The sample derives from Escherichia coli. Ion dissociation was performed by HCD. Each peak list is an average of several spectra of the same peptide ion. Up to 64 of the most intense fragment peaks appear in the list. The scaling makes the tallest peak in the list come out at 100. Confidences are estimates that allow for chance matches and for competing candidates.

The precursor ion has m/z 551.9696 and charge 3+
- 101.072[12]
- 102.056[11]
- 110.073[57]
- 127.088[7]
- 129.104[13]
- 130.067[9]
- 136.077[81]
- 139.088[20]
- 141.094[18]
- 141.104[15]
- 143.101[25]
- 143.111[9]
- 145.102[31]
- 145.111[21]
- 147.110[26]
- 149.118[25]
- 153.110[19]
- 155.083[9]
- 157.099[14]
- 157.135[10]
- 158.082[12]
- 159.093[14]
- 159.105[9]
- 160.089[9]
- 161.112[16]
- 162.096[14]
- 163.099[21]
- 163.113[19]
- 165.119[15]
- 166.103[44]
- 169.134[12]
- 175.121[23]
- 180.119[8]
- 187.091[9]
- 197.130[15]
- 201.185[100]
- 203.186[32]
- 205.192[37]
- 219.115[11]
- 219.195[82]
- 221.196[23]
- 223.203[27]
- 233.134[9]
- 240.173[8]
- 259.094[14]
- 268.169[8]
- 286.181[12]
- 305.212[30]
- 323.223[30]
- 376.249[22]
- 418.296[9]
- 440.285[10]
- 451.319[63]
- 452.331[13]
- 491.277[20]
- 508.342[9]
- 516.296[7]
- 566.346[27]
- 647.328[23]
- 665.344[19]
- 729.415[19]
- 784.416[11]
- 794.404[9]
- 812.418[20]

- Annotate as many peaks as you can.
  451.32 -> y1+ +K[iTRAQ8plex] | 566.35 -> y2+ +D | 729.42 -> y3+ +Y | 376.25 -> b1+ +[iTRAQ8plex]-A | 491.28 -> b2+ +D | 665.34 -> b4+ +SS | 812.42 -> b5+ +F | 647.33 -> b4-H2O+ | 794.40 -> b5-H2O+ | 784.42 -> a5+ | 136.08 -> Imm-Y | 305.21 -> cleaved tag

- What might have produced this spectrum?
  [iTRAQ8plex]-ADSSFLYDK[iTRAQ8plex]
Reliability: 0.99
Other possibilities: none in contention

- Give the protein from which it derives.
  Probable diguanylate cyclase DgcJ (dgcJ, P76237), residues 46 to 54.

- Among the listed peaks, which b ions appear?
  b1, b2, b4 and b5.

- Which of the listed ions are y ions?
  y1, y2 and y3.